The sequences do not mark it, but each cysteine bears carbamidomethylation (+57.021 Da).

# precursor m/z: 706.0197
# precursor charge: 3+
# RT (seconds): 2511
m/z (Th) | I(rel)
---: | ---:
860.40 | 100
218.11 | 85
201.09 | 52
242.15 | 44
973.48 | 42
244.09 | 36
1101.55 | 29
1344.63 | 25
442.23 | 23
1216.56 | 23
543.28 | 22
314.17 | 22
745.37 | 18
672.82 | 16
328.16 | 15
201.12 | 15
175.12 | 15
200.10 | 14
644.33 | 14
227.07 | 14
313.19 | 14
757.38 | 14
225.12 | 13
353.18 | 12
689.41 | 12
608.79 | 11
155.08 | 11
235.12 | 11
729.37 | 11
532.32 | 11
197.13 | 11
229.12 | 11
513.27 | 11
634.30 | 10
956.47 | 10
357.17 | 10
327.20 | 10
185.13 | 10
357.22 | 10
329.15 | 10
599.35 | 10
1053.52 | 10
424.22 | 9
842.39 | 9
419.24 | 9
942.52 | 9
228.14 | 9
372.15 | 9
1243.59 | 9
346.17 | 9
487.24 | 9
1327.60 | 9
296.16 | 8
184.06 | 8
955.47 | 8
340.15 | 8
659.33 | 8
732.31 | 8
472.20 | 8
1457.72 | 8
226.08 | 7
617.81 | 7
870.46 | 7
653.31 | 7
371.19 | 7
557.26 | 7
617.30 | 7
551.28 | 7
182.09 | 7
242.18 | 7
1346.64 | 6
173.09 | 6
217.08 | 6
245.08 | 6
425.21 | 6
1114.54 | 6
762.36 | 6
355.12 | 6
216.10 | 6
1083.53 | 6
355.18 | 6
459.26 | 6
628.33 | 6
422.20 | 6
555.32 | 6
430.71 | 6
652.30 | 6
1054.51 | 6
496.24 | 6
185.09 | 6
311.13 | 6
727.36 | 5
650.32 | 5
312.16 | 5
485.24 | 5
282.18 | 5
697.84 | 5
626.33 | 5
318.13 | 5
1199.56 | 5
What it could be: {"KLDGETTDLQDQIAELQAQ": "99%"}
Modifications: none
Molecular formula: C88H146N24O36
Precursor error: +1.9 ppm
Protein match: Myosin-10 (MYH10, P35580)
Location: 1059-1077
Order not fixed by the main ion series: K1-L2, G4-E5, A14-E15, A18-Q19
Annotation: 218.11 y2, 346.17 y3, 459.26 y4, 659.33 y6, 242.18 b2, 357.22 b3, 543.28 b5, 644.33 b6, 745.37 b7, 860.40 b8, 430.71 b8 2+, 973.48 b9, 487.24 b9 2+, 1101.55 b10, 551.28 b10 2+, 1216.56 b11, 608.79 b11 2+, 1344.63 b12, 672.82 b12 2+, 1457.72 b13, 729.37 b13 2+, 200.10 y2-H2O, 201.09 y2-NH3, 328.16 y3-H2O, 329.15 y3-NH3, 442.23 y4-NH3, 727.36 b7-H2O, 842.39 b8-H2O, 955.47 b9-H2O, 956.47 b9-NH3, 1083.53 b10-H2O, 1199.56 b11-NH3, 1327.60 b12-NH3, 185.13 int(IA), 201.12 int(LD-CO), 216.10 int(QD-CO), 217.08 int(TD), 229.12 int(LD), 242.15 int(LQ), 244.09 int(QD), 296.16 int(IAE-H2O), 313.19 int(QIA), 314.17 int(IAE), 318.13 int(TTD), 353.18 int(ELQ-H2O), 357.17 int(DLQ), 371.19 int(ELQ), 372.15 int(QDQ), 472.20 int(DLQD), 485.24 int(LQDQ)

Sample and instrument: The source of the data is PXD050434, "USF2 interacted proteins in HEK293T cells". The material is from Homo sapiens. Sample details: strain: HEK293T; material: cells; genotype: overexpression of GFP-USF2; treatment: GFP-Trap pull-down (bait GFP-USF2); extract: GFP-Trap eluate. Enzyme: trypsin. Instrument used: Orbitrap Exploris 240. Fragmentation used: HCD.